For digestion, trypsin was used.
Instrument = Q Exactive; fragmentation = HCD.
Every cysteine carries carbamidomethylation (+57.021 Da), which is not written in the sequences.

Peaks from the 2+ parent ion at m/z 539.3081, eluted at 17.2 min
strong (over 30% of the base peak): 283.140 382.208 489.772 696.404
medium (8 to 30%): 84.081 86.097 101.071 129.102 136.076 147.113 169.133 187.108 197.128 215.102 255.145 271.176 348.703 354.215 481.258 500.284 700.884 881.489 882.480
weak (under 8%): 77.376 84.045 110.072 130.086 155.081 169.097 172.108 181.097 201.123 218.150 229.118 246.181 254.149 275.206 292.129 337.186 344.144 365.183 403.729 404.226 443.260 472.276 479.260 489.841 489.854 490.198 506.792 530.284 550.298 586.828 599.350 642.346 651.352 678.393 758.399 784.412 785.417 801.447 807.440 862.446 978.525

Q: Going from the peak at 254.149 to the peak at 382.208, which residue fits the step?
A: The step is 128.059; glutamine (Q) has residue mass 128.059 and matches it.

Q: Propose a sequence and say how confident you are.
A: VPGQPVGPGAAK
ID confidence: very strong, 99%
Other possibilities: n/a

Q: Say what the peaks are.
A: 147.113 (y1), 218.150 (y2), 443.260 (y5), 500.284 (y6), 599.350 (y7), 696.404 (y8), 348.703 (y8^2), 881.489 (y10), 489.772 (y11^2), 197.128 (b2), 254.149 (b3), 382.208 (b4), 479.260 (b5), 129.102 (y1-18), 130.086 (y1-17), 201.123 (y2-17), 271.176 (y3-18), 807.440 (y9-17), 481.258 (y11-17^2), 365.183 (b4-17), 169.133 (a2), 354.215 (a4), 155.081 (PG internal), 283.140 (PGQ internal), 84.045 (imm. Q-17), 84.081 (imm. K-17), 101.071 (imm. Q)

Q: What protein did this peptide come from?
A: NADH dehydrogenase [ubiquinone] flavoprotein 3, mitochondrial (PSYICH_LOCUS12474, A0A9P0D7W5), residues 82 to 93.